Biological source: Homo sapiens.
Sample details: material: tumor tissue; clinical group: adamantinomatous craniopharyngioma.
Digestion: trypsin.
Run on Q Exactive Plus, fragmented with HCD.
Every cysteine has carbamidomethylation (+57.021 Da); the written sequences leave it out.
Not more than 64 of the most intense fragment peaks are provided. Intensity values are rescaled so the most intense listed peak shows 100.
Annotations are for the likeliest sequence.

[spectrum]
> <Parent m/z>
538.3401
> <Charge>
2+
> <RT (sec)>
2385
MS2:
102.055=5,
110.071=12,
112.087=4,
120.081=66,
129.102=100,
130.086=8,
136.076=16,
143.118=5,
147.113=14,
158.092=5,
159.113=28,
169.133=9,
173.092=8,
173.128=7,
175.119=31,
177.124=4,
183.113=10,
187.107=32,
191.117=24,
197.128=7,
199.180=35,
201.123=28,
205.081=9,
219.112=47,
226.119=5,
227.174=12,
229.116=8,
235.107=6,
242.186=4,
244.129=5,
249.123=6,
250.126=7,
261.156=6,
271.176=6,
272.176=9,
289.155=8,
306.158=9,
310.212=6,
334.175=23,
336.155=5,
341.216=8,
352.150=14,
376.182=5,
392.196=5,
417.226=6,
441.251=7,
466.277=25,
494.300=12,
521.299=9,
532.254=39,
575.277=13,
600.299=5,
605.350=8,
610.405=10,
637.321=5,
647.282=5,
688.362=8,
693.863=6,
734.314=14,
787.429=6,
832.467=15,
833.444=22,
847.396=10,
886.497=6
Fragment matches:
imm. R-NH3: 112.09
y1-NH3: 158.09
y1: 175.12
a2: 199.18
b2: 227.17
y2: 272.18
b3: 341.22
y4: 466.28
y5-NH3: 605.35
b5: 610.41
y7-NH3: 832.47
Best candidate: LLNIRPPPR [99%]
Modified residues: none; Elemental formula: C49H86N16O11; Theoretical neutral mass: 1074.6662 Da; Error: -0.5 ppm; Bonds covered: 5 of 8; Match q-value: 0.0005; Source protein: NADH dehydrogenase [ubiquinone] iron-sulfur protein 2, mitochondrial (NDUFS2, O75306); Observed mass: 1074.666 Da; Residues the ladder does not order: I4-R5
Likely also present: IIAGDKEVVIAQNDK, charge 3, m/z 538.30; its peaks: y1 147.11, y3 376.18, y5 575.28, y6 688.36, y7 787.43, y8 886.50